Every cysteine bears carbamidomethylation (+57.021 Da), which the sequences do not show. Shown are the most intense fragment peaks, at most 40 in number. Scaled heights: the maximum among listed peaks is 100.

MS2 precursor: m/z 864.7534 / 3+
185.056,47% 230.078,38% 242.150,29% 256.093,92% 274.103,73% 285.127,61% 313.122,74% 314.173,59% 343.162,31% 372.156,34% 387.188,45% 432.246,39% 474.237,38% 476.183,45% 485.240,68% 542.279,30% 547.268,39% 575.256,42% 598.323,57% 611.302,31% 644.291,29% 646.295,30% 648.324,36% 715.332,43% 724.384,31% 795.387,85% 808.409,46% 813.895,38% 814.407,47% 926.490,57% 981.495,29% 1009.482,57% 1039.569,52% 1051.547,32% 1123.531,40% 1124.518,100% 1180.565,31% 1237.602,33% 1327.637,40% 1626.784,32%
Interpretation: DSAIQEAVQNASAAINDVFTDAVDK
Conf.: 90%
Modified residues: none; Theoretical neutral mass: 2591.2351 Da; Explained intensity: 38%; Cleavages seen: 11 of 24; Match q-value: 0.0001
Fragment assignments:
185.056,47%(b2-H2O) 230.078,38%(?) 242.150,29%(?) 256.093,92%(b3-H2O) 274.103,73%(b3) 285.127,61%(?) 313.122,74%(?) 314.173,59%(?) 343.162,31%(internal IND) 372.156,34%(?) 387.188,45%(b4) 432.246,39%(y4) 474.237,38%(?) 476.183,45%(?) 485.240,68%(?) 542.279,30%(?) 547.268,39%(y5) 575.256,42%(?) 598.323,57%(?) 611.302,31%(?) 644.291,29%(b6) 646.295,30%(?) 648.324,36%(y6) 715.332,43%(b7) 724.384,31%(?) 795.387,85%(y7) 808.409,46%(?) 813.895,38%(?) 814.407,47%(b8) 926.490,57%(?) 981.495,29%(?) 1009.482,57%(y9) 1039.569,52%(?) 1051.547,32%(?) 1123.531,40%(y10) 1124.518,100%(?) 1180.565,31%(?) 1237.602,33%(?) 1327.637,40%(?) 1626.784,32%(?)

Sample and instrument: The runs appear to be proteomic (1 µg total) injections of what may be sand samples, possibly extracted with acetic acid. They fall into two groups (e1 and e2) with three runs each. For digestion, trypsin was used. Dissociation method: HCD.